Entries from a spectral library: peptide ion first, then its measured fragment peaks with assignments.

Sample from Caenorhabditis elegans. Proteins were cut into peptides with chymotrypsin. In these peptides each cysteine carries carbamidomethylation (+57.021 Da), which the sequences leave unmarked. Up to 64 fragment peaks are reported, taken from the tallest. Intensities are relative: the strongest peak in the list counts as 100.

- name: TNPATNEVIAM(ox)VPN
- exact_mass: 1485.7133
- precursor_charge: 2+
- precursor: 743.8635
#Mass	intensity	label
129.10	11.2
133.06	5.8	y1
136.08	3.1
155.08	2.3
166.09	3.0
173.13	3.9
183.15	2.5
185.09	3.1
185.13	2.7	internal-IA
197.13	3.3	internal-VP
200.14	2.6
209.14	3.6
212.10	2.7	y2-H2O
213.09	11.7	y2-NH3
215.14	2.5
216.10	9.2	b2
219.08	5.3	internal-AM(ox)
228.13	5.6
230.11	100.0	y2
235.14	2.9
237.13	4.8
240.13	2.9
242.15	2.3
244.09	2.5	internal-NE
249.11	4.0
263.14	4.6
268.17	5.5
270.15	3.7	internal-PAT
313.19	2.5
318.15	3.0	internal-AM(ox)V
329.18	6.5	y3
332.16	4.1	internal-IAM(ox)
347.18	5.6
356.14	2.5
365.20	2.7
366.18	2.6	b4-H2O
375.10	3.1
384.19	5.6	b4
399.26	5.1
426.27	2.7
431.23	3.0	internal-VIAM(ox)
444.21	2.4	internal-TNEV
478.28	4.3
485.24	3.2	b5
497.31	6.6
513.23	12.1	internal-PATNE
529.21	4.3
547.22	3.3
584.31	2.7
594.29	2.5
612.30	11.2	internal-PATNEV
632.31	4.0
710.31	2.6	b7-H2O
725.38	6.1
728.32	6.7	b7
792.36	4.7
796.42	5.6
810.37	5.3	b8-NH3
826.42	15.6
940.47	3.5	b9
943.45	2.4
1011.51	2.6	b10
1050.56	2.7
1457.72	11.6
Conf.: confident, 99%

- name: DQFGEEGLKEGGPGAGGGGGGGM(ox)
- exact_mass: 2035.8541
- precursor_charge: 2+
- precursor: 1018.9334
#Mass	intensity	label
159.08	22.8	y2-CH4SO
166.05	69.5	y1
187.07	20.3	internal-GE
205.10	13.5	internal-FG
209.06	8.1
216.10	16.2	a2
223.07	65.9	y2
226.08	11.8	b2-H2O
229.09	9.1	internal-GGGG
241.09	8.4
244.09	100.0	b2
259.09	9.3	internal-EE
280.10	38.5	y3
286.12	19.2
316.11	14.2	internal-GEE
325.13	17.3
334.14	17.4	internal-FGE
337.12	28.6	y4
340.16	11.8	internal-PGAGG
343.14	15.4
361.15	9.4
373.14	7.9	internal-GEEG
380.16	8.9
382.15	19.9
391.16	17.3	b3
394.14	26.3	y5
431.16	15.2	b4-NH3
451.16	24.3	y6
451.20	8.8
463.18	8.6	internal-FGEE
469.20	9.3
490.17	8.1
501.21	10.8	y8-CH4SO
508.18	19.6	y7
547.19	14.3
565.21	31.3	y8
569.31	8.4
577.23	7.7	b5
597.30	19.7
607.26	9.9
633.29	8.1
636.24	8.6	y9
708.30	7.9
726.32	53.3	y11-CH4SO
745.28	8.5	b7-H2O
763.29	7.8	b7
767.41	9.7
772.31	11.6
783.34	17.8	y12-CH4SO
790.32	43.7	y11
840.36	11.3	y13-CH4SO
847.34	16.3	y12
876.38	8.2	b8
904.36	13.1	y13
1097.50	33.5	y15-CH4SO
1115.51	14.2	b10-H2O
1133.51	11.2	b10
1161.50	19.3	y15
1267.61	24.8	y17-CH4SO
1274.58	9.0	y16
1331.60	14.9	y17
1378.64	7.9
1396.65	9.8	y18-CH4SO
1582.71	9.7	y20-CH4SO
Conf.: confident, 99%